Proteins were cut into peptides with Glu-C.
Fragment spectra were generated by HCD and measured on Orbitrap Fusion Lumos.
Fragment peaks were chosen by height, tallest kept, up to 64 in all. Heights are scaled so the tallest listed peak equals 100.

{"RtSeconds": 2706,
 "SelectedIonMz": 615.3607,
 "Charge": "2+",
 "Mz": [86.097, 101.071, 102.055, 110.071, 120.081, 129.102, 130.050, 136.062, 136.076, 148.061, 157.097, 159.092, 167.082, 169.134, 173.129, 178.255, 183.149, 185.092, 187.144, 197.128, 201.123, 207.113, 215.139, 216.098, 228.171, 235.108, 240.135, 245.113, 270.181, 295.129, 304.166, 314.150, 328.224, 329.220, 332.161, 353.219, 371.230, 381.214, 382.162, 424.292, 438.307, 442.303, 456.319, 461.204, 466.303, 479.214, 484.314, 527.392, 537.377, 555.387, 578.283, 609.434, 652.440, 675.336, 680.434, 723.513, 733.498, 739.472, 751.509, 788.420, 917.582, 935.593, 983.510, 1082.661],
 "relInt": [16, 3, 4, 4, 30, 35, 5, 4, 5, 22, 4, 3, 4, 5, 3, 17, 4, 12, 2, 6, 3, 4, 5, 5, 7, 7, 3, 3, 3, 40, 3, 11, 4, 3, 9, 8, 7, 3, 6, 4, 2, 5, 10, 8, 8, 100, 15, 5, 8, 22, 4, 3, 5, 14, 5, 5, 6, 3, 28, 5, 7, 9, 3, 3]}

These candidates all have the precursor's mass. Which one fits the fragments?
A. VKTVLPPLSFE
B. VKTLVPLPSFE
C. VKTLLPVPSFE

Option: C; peptide: VKTLLPVPSFE. For the b and y ions, the match counts are 7 for A, 11 for B and 15 for C.

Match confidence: secure, 99%
Identified fragments:
m/z 148.06: y(1)
m/z 295.13: y(2)
m/z 382.16: y(3)
m/z 479.21: y(4)
m/z 578.28: y(5)
m/z 675.34: y(6)
m/z 788.42: y(7)
m/z 228.17: b(2)
m/z 329.22: b(3)
m/z 442.30: b(4)
m/z 555.39: b(5)
m/z 652.44: b(6)
m/z 751.51: b(7)
m/z 935.59: b(9)
m/z 1082.66: b(10)
m/z 130.05: y(1)-H2O
m/z 461.20: y(4)-H2O
m/z 424.29: b(4)-H2O
m/z 537.38: b(5)-H2O
m/z 733.50: b(7)-H2O
m/z 917.58: b(9)-H2O
m/z 527.39: a(5)
m/z 723.51: a(7)
m/z 157.10: internal PS-CO
m/z 167.08: internal PS-H2O
m/z 169.13: internal PV-CO
m/z 185.09: internal PS
m/z 187.14: internal TL-CO
m/z 197.13: internal PV
m/z 207.11: internal SF-CO
m/z 215.14: internal TL
m/z 235.11: internal SF
m/z 314.15: internal PSF-H2O
m/z 328.22: internal TLL
m/z 332.16: internal PSF
m/z 381.21: internal PVPS
m/z 456.32: internal KTLL
m/z 86.10: Imm-L/I
m/z 102.06: Imm-E
m/z 120.08: Imm-F